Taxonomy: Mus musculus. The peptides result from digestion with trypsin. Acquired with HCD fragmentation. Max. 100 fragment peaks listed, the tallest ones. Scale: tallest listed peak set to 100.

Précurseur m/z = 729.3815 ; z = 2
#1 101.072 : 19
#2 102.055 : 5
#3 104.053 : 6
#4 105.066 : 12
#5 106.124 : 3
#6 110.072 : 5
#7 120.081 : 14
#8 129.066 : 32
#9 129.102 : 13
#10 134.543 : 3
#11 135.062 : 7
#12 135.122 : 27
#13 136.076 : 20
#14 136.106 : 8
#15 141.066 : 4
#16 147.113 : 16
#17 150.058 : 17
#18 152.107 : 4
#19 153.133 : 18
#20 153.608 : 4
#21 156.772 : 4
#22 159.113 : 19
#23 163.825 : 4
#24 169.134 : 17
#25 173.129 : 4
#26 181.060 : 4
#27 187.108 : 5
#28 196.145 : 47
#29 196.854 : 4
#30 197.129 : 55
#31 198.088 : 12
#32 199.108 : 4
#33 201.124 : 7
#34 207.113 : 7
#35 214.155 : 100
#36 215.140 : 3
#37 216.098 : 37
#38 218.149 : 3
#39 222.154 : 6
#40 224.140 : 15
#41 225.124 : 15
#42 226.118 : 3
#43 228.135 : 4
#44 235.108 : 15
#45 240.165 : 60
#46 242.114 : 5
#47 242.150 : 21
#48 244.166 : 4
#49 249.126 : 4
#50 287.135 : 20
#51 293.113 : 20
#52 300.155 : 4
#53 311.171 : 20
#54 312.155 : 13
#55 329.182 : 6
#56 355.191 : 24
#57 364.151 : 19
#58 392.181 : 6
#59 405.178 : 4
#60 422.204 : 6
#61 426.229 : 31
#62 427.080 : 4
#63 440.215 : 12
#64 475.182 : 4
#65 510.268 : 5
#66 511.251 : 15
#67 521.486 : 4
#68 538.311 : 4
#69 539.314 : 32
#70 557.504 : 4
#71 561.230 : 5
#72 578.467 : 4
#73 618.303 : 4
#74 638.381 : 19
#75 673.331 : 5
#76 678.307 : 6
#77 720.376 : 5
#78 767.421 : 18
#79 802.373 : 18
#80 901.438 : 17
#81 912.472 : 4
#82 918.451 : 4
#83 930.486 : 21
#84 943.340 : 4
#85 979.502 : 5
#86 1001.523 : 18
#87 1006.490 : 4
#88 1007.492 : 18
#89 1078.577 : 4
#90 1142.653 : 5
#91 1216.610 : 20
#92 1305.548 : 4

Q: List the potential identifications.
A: QISQAYEVLADSK(+6.02) (0.99)

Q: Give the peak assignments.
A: a2+ = 214.155; y2+ = 240.165; int SQ = 216.098; y5+ = 539.314; y4+ = 426.229; y1-H2O+ = 135.122; y3+ = 355.191; y8+ = 930.486; b2+ = 242.150; int SQA = 287.135; y11+ = 1216.610; int YE = 293.113; imm Y = 136.076; b3-H2O+ = 311.171; int AYE = 364.151; y6+ = 638.381; a1+ = 101.072; b7-H2O+ = 802.373; y9+ = 1001.523; y1+ = 153.133; y7+ = 767.421; b8-H2O+ = 901.438; int AY = 235.108; b2-H2O+ = 224.140; b2-NH3+ = 225.124; b5-NH3+ = 511.251; b3-NH3+ = 312.155; int SQ-H2O = 198.088; b4-NH3+ = 440.215; y1-NH3+ = 136.106; int AY-CO = 207.113; int IS = 201.124; b3+ = 329.182; y2-H2O+ = 222.154; int YEV = 392.181; prec-H2O++ = 720.376; b5-H2O+ = 510.268; b6-H2O+ = 673.331; imm E = 102.055; int IS-CO = 173.129; y8-H2O+ = 912.472; int LAD = 300.155

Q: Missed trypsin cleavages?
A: No, none.

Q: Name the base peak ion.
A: m/z: 214.155 | Ion: a2+ | Description: the first 2 residues (QI), charge 1+, minus CO